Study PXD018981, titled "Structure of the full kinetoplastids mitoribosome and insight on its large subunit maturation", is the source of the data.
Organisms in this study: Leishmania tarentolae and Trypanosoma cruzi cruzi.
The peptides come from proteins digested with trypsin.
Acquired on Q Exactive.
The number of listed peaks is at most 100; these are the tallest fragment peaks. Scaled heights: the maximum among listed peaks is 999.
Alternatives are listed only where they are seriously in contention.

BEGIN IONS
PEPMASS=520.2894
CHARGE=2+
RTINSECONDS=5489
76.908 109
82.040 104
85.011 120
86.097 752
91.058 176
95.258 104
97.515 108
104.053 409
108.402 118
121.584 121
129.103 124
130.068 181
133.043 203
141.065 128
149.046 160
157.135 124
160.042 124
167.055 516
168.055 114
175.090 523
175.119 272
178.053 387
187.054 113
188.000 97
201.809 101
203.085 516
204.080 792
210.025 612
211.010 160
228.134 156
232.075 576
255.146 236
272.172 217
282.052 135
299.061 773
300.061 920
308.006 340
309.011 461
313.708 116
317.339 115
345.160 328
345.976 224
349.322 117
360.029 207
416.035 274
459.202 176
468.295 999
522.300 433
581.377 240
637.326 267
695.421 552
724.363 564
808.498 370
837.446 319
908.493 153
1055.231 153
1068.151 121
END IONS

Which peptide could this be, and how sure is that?
C[Carbamidomethyl]ALNLPVPR
ID confidence: 99%

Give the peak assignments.
86.097 imm(L/I), 133.043 a1, 175.119 y1, 204.080 a2, 232.075 b2, 255.146 y2-NH3, 272.172 y2, 345.160 b3, 459.202 b4, 468.295 y4, 581.377 y5, 695.421 y6, 808.498 y7

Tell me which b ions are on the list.
b2, b3 and b4.

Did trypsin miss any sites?
No site was missed.